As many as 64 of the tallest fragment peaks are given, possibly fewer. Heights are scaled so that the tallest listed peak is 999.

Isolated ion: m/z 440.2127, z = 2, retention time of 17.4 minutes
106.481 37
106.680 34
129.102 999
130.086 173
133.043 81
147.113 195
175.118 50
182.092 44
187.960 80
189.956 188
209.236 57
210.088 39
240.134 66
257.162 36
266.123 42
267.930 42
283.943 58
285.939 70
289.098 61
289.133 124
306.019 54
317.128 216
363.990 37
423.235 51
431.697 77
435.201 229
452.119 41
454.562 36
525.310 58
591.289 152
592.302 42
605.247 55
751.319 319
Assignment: KC(+57.02)GVC(+57.02)QK
Confidence: high
Close rivals: nothing close
Elemental formula: C34H62N12O11S2
Explained intensity: 69%
Bonds covered: 5 of 6
Protein's organism: Homo sapiens
Measured neutral mass: 878.411 Da
Stretches of unproven order: G3-V4
Assigned peaks:
mz,ion
129.10,y1-H2O
751.32,y6
435.20,y3
317.13,internal-C(+57.02)GV
147.11,y1
130.09,y1-NH3
591.29,y5
289.13,b2
133.04,immonium C(cam)
431.70,parent-NH3^2
605.25,b5
257.16,y2-H2O

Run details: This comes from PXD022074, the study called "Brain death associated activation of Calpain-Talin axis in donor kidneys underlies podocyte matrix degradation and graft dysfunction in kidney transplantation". Sample: Homo sapiens. The digest was prepared with trypsin. MS instrument: Q Exactive HF.